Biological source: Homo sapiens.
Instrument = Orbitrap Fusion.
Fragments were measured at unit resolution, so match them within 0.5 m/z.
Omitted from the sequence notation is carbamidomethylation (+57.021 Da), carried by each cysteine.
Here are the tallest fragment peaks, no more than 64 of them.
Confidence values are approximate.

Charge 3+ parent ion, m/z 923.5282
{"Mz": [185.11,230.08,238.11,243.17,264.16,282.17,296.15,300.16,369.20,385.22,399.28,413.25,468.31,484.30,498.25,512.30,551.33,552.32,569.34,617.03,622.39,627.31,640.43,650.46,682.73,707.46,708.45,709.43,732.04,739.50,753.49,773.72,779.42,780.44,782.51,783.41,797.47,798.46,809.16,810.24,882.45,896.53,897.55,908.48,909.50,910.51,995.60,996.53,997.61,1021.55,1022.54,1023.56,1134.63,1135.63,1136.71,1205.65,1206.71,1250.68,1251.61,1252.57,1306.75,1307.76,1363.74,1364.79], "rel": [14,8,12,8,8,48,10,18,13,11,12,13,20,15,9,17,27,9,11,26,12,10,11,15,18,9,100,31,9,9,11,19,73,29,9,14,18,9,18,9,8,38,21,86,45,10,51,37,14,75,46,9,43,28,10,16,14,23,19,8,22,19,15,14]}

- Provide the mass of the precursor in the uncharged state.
  Mass (neutral) 2767.563 Da, computed as (m/z − 1.00728) × 3.

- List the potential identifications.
  LGELVDGLVVPSALVTAILEAPVTEPR[+10.0083]
Reliability: near certain

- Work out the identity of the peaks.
  708.45 -> y6; 908.48 -> y8; 1021.55 -> y9; 779.42 -> y7; 995.60 -> b10 or b20^2; 282.17 -> y2; 1022.54 -> y9 iso1; 909.50 -> y8 iso1; 1134.63 -> y10; 896.53 -> b9; 709.43 -> y6 iso1; 780.44 -> y7 iso1; 1135.63 -> y10 iso1; 617.03 -> b13-H2O^2; 1250.68 -> b13; 1306.75 -> y12; 897.55 -> b9 iso1; 1307.76 -> y12 iso1; 1251.61 -> b13 iso1; 797.47 -> b8; 809.16 -> b17-H2O^2; 300.16 -> b3; 682.73 -> b14^2; 512.30 -> y4 or b5; 1205.65 -> y11; 1363.74 -> b14; 484.30 -> a5; 185.11 -> y1; 1364.79 -> b14 iso1; 1206.71 -> y11 iso1; 413.25 -> b4; 385.22 -> a4; 627.31 -> b6; 782.51 -> b16^2; 732.04 -> b15^2; 798.46 -> b8 iso1; 264.16 -> y2-H2O

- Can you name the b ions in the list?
  b3, b4, b6, b8, b9, b13, b14, b15 and b16.

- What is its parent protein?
  Vacuolar protein sorting-associated protein 52 homolog (VPS52, Q8N1B4), residues 168 to 194.

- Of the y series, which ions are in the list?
  y1, y2, y6, y7, y8, y9, y10, y11 and y12.